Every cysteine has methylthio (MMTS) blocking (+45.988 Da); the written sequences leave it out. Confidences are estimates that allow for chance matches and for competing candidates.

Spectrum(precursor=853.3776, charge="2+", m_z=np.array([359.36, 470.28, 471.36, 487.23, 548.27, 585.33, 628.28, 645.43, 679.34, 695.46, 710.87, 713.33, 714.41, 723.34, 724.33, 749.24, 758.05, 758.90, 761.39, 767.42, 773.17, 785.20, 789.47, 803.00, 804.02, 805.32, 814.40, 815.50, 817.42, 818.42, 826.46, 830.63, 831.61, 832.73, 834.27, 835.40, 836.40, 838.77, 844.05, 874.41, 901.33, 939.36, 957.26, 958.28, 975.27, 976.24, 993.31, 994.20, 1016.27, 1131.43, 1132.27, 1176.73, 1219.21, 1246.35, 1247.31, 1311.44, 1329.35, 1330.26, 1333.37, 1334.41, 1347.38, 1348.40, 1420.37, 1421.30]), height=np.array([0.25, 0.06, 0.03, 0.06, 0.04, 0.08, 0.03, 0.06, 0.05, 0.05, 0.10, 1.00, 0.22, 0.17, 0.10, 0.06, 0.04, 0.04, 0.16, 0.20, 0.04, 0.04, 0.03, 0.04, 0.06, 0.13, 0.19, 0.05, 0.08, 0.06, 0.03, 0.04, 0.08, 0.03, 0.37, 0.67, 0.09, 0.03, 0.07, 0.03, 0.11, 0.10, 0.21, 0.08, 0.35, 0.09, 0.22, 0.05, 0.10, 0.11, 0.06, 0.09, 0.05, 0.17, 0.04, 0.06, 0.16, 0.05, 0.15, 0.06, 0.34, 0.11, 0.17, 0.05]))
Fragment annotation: {"y3": 359.36, "y4-NH3": 470.28, "y4": 487.23, "y13²⁺": 710.87, "y6": 713.33, "y6 iso1": 714.41, "y14²⁺": 767.42, "b8": 805.32, "y7": 814.40, "y7 iso1": 815.50, "b9-H2O": 874.41, "y8": 901.33, "b10-H2O": 975.27, "b10-H2O iso1": 976.24, "b10": 993.31, "b10 iso1": 994.20, "y9": 1016.27, "y10": 1131.43, "y10 iso1": 1132.27, "y11": 1246.35, "y11 iso1": 1247.31, "b13-H2O": 1329.35, "b13-H2O iso1": 1330.26, "y12": 1333.37, "y12 iso1": 1334.41, "b13": 1347.38, "b13 iso1": 1348.40, "y13": 1420.37, "y13 iso1": 1421.30}
Sequences that fit:
#1 ATISSDDDSTPEQPDK (prob. 99%)
Modified residues: none | Formula: C68H108N18O33 | Theoretical neutral mass: 1704.7326 Da | Precursor mass error: +4.7 ppm | Share of listed intensity explained: 59% | Bonds covered: 11 of 15 | Taxon: Bemisia tabaci

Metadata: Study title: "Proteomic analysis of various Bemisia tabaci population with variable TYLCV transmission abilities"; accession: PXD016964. Species: Bemisia tabaci. Sample conditions: material: whole adult insects; medium: cotton seedlings. Peptides were produced with trypsin as the protease. The peptides were measured on LTQ Orbitrap Velos. Fragment m/z values are accurate only to about 0.5.